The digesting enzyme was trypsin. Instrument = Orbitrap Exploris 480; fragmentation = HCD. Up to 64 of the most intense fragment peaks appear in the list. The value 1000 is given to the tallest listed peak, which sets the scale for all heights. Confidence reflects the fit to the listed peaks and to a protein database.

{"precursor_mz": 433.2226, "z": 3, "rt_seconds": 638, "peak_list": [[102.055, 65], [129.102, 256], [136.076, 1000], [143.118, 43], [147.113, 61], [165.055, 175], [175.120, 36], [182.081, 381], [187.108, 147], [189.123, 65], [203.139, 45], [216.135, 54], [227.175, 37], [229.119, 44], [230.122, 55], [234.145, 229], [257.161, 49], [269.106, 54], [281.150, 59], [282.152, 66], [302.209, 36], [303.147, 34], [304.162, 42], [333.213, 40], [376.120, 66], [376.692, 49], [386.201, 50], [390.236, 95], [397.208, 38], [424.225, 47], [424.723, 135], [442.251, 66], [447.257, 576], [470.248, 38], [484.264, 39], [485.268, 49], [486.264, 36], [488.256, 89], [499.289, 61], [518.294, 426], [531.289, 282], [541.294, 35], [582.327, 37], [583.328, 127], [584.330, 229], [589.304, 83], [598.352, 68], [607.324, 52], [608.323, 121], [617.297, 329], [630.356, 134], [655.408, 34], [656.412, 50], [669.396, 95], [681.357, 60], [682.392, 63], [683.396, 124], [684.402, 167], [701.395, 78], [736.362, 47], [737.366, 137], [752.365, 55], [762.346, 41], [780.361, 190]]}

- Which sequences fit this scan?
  {"KIMDEYAGGVSK": "confident"}

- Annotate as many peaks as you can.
  147.11 y1, 234.15 y2, 333.21 y3, 390.24 y4, 447.26 y5, 518.29 y6, 681.36 y7, 488.26 b4, 617.30 b5, 780.36 b6, 129.10 y1-H2O, 216.14 y2-H2O, 187.11 y4-NH3++, 470.25 b4-H2O, 762.35 b6-H2O, 589.30 a5, 752.37 a6, 376.12 MDE internal, 102.06 immonium E, 136.08 immonium Y

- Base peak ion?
  The signal at m/z 136.076 is annotated immonium Y: the immonium ion of tyrosine.

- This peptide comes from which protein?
  Adenylylsulfate reductase subunit A (SAMN02745218_02689, A0A1M5D0T3, Desulfofundulus australicus), residues 510 to 521; number of other genes with the same peptide: 2.

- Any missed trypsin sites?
  1 (after K1).